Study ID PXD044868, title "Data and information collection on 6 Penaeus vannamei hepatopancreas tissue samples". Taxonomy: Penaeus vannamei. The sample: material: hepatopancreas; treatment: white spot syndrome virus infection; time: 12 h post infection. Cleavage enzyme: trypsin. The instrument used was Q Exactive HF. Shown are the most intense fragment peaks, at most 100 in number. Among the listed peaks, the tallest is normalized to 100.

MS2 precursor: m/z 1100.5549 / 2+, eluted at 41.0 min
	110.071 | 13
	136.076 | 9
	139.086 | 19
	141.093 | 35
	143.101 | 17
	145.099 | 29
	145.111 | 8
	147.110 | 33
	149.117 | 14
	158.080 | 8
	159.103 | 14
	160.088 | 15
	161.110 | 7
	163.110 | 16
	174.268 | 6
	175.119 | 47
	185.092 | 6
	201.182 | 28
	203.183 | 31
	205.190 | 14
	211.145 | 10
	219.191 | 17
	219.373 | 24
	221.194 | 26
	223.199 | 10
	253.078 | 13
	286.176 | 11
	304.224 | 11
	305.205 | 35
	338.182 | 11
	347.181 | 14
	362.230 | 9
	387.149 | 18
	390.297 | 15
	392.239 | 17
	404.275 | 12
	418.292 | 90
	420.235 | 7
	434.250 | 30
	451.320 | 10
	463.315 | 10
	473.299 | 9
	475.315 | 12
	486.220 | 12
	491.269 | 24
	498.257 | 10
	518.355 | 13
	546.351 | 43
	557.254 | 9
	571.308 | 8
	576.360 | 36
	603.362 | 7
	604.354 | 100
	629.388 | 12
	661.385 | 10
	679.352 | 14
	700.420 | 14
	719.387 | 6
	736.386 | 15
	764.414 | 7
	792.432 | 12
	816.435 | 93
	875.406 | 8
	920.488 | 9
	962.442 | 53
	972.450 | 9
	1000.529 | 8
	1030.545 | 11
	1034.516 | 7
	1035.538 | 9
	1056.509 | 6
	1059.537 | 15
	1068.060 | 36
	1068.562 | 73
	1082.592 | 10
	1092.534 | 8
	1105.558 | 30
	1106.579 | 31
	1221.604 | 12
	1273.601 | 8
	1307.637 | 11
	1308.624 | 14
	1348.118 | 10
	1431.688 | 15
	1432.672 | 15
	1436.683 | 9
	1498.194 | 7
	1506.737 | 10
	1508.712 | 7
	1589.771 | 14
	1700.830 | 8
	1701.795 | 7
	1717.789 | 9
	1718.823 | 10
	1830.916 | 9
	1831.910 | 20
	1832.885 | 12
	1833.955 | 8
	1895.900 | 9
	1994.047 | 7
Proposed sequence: [+304.2054]-LQM[+15.9949]AQSDANQINNLYR selected as M+1
P(correct): 60%
Also possible: [+304.2054]-LQM[+15.9949]AQSDAN[+0.9840]QINNLYR (15%); [+304.2054]-LQM[+15.9949]AQ[+0.9840]SDANQINNLYR (10%)
Observed mass: 2199.095 Da (M+1 peak)
Peak annotations (best match):
175.12	y1
338.18	y2
679.35	y5
792.43	y6
920.49	y7
1034.52	y8
1105.56	y9
1307.64	y11
1506.74	y13
418.29	b1
546.35	b2
764.41	b4
629.39	b3-CH4SO
700.42	b4-CH4SO
1030.55	b7-CH4SO
390.30	a1
518.36	a2
1068.06	prec-CH4SO²⁺
136.08	imm. Y
1068.56	prec-CH4SO²⁺ iso1